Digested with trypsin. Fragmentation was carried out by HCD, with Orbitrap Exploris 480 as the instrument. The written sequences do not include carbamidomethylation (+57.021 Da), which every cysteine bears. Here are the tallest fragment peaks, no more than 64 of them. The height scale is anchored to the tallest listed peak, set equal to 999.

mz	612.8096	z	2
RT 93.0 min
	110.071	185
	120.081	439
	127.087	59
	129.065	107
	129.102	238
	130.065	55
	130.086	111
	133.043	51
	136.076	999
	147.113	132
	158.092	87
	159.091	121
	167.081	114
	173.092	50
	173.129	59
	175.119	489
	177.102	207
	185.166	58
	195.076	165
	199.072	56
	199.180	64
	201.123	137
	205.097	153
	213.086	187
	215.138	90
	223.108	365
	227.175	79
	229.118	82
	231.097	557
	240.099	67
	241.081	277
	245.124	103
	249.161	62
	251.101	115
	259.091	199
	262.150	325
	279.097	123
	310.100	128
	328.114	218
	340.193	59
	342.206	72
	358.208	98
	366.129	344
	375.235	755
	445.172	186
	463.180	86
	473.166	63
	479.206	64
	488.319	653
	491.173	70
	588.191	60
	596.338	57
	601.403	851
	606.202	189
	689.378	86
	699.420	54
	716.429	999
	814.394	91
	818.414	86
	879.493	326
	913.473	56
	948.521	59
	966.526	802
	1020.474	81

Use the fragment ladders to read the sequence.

Precursor: m/z 612.8096; charge: 2+; neutral mass: 1223.605 Da.

y ladder, starting at 19.018 for water plus a proton, read from the C-terminus:
y1 175.119: +156.101 = R
y2 262.150: +87.031 = S
y3 375.235: +113.085 = L/I
y4 488.319: +113.084 = L/I
y5 601.403: +113.084 = L/I
y6 716.429: +115.026 = D
y7 879.493: +163.064 = Y
y8 966.526: +87.033 = S
Subtract the last y ion from the whole peptide (MH+): 258.09 = a gap consistent with E + E

Together the steps give (258.09 Da)SYDLLLSR, with each open stretch written as its mass. Each L may be isoleucine.

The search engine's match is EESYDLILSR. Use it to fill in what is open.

Gap 258.09 -> EE (258.085)
Its calculated mass is 1223.603 Da, and the precursor gives 1223.605.

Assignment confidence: 99%
Identified fragments:
immonium Y	136.076
y1-NH3	158.092
internal LS-CO	173.129
y1	175.119
internal LI-CO	199.180
internal LS	201.123
internal SY-CO	223.108
internal LI	227.175
internal DL	229.118
a2	231.097
b2-H2O	241.081
y2-NH3	245.124
internal SY	251.101
b2	259.091
y2	262.150
internal YD	279.097
b3-H2O	328.114
y3-NH3	358.208
internal SYD	366.129
y3	375.235
y4	488.319
b4-H2O	491.173
y5	601.403
b5-H2O	606.202
y6	716.429
y7	879.493
y8-H2O	948.521
y8	966.526